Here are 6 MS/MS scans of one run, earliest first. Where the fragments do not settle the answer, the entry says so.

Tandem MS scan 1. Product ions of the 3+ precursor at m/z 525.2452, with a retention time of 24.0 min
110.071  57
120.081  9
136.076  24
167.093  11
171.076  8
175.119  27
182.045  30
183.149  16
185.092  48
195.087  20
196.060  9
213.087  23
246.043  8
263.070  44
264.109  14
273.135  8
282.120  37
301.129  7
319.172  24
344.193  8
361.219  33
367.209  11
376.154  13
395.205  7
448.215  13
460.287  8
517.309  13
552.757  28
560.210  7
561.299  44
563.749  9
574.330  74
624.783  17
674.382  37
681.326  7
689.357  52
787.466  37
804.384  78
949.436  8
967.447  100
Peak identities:
- y9, 967.447
- y8, 804.384
- y6, 574.330
- Imm-H, 110.071
- y7, 689.357
- a2, 185.092
- SGH internal, 282.120
- y3, 361.219
- y10^2, 552.757
- y1, 175.119
- Imm-Y, 136.076
- b2, 213.087
- GH internal, 195.087
- y12^2, 624.783
- SGH-H2O internal, 264.109
- y5, 517.309
- GH-CO internal, 167.093
- y4, 460.287
- y9-H2O, 949.436
- HY-CO internal, 273.135
- y3-NH3, 344.193
- HY internal, 301.129
- y13^2, 681.326
- LSGH internal, 395.205
Interpretation: DPLSGHYDDGGVSVR
Posterior probability: 99%
Competing matches: nothing close
Theoretical neutral mass: 1572.7168 Da
Share of listed intensity explained: 69%
Protein: Tyrosinase copper-binding domain-containing protein (O3P69_015327, A0AAW0T520)
Residues: 56-70
Organism: Scylla paramamosain
Cleavage: one end was not made by the enzyme

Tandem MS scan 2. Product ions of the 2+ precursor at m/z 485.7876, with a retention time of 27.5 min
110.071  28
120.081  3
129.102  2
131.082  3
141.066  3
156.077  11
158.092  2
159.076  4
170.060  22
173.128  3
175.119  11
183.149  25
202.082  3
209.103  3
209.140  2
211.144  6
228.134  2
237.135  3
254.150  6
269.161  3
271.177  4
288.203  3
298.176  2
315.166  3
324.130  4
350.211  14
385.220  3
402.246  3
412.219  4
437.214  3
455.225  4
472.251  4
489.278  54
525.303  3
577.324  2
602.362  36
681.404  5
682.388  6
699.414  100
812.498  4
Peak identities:
- y6, 699.414
- y4, 489.278
- y5, 602.362
- LP-CO internal, 183.149
- y6^2, 350.211
- y1, 175.119
- y6-NH3, 682.388
- LP internal, 211.144
- b3-H2O, 254.150
- y6-H2O, 681.404
- b2, 159.076
- PISN internal, 412.219
- y2-NH3, 271.177
- y7, 812.498
- y4-NH3, 472.251
- b2-H2O, 141.066
- SN internal, 202.082
- y3, 402.246
- PISNL internal, 525.303
- y2, 288.203
- ISN internal, 315.166
- y3-NH3, 385.220
- a2, 131.082
- y1-NH3, 158.092
- SLP internal, 298.176
- NL internal, 228.134
Interpretation: ASLPISNLR
Posterior probability: 99%
Competing matches: nothing close
Theoretical neutral mass: 969.5607 Da
Share of listed intensity explained: 77%
Cleavage: one end was not made by the enzyme

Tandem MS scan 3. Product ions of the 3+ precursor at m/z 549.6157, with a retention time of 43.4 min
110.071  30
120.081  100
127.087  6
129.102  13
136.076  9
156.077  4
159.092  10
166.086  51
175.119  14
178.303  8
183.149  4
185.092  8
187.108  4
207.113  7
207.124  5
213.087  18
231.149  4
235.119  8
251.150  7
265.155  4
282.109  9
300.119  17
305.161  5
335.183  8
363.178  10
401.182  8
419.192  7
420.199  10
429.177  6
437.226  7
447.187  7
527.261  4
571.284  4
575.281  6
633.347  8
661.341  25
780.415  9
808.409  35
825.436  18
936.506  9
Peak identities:
- Imm-F, 120.081
- y1, 166.086
- b8, 808.409
- Imm-H, 110.071
- b7, 661.341
- PD internal, 213.087
- PDS internal, 300.119
- b4, 363.178
- b5, 420.199
- PDS-H2O internal, 282.109
- a8, 780.415
- b9, 936.506
- a4, 335.183
- a7, 633.347
- PH internal, 235.119
- PD-CO internal, 185.092
- PDSF internal, 447.187
- PH-CO internal, 207.124
- y2, 265.155
Interpretation: AGPHGQLFKPDSFVF
Posterior probability: 99%
Competing matches: nothing close
Theoretical neutral mass: 1645.8253 Da
Share of listed intensity explained: 70%
Cleavage: one end was not made by the enzyme

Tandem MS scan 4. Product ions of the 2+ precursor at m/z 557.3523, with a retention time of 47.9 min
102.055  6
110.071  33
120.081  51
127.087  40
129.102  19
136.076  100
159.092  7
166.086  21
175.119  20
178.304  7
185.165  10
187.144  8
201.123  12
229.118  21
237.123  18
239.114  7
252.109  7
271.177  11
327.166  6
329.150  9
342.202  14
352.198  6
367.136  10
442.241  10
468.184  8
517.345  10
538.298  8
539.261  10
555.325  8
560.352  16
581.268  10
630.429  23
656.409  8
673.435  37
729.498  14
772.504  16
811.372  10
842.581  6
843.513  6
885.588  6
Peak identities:
- y5, 673.435
- b2, 229.118
- y1, 175.119
- y6, 772.504
- y4, 560.352
- b3, 342.202
- a2, 201.123
- y2-NH3, 271.177
- y5-NH3, 656.409
- y7, 885.588
Interpretation: LDLVITK[+43.0058]LR
Posterior probability: 90%
Competing matches: nothing close
Theoretical neutral mass: 1112.6917 Da
Share of listed intensity explained: 25%
Protein: Uncharacterized protein (O3P69_009997, A0AAW0SNL7)
Residues: 86-94
Organism: Scylla paramamosain

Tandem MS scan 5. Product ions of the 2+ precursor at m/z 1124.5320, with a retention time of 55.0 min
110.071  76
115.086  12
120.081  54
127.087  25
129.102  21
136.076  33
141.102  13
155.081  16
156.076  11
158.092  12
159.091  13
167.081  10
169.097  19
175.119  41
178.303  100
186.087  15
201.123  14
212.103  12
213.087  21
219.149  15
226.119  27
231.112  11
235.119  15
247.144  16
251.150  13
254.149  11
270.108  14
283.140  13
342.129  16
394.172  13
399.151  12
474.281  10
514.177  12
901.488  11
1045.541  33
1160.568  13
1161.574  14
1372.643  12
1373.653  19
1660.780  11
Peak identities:
- Imm-F, 120.081
- y1, 175.119
- y9, 1045.541
- AGP internal, 226.119
- y12 M+1, 1373.653
- b2, 186.087
- y10 M+1, 1161.574
- y10, 1160.568
- b5-NH3, 394.172
- Imm-W, 159.091
- y12, 1372.643
- a2, 158.092
- y7, 901.488
- y3, 474.281
Interpretation: NAGPAIGFM[+15.9949]PDDGSGQIEIWR with an M+1 precursor
Posterior probability: 90%
Competing matches: nothing close
Theoretical neutral mass: 2246.0426 Da
Share of listed intensity explained: 34%
Protein: Gelsolin-like domain-containing protein (O3P69_013724, A0AAW0SQ84)
Residues: 444-464
Organism: Scylla paramamosain

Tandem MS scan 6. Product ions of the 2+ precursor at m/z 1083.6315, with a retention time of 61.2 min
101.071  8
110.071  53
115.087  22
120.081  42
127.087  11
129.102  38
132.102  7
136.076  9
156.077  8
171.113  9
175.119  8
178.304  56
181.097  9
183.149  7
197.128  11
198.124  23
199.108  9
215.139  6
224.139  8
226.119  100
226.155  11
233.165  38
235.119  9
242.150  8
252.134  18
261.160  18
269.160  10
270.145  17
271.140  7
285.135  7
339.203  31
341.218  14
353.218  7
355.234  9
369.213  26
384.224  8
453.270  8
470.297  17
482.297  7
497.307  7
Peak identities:
- Imm-F, 120.081
- y4, 470.297
- y3-H2O, 355.234
- y4-NH3, 453.270
- Imm-Q, 101.071
- b3-H2O, 353.218
- y1, 132.102
- a2, 215.139
Interpretation: ELKPTAVIGAAAIGGVFTPQLL
Posterior probability: 50%
Competing matches: nothing close

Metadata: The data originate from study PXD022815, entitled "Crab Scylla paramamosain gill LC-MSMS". Organism: Scylla paramamosain. Proteins were digested with trypsin. Run on Orbitrap Fusion Lumos, fragmented with HCD.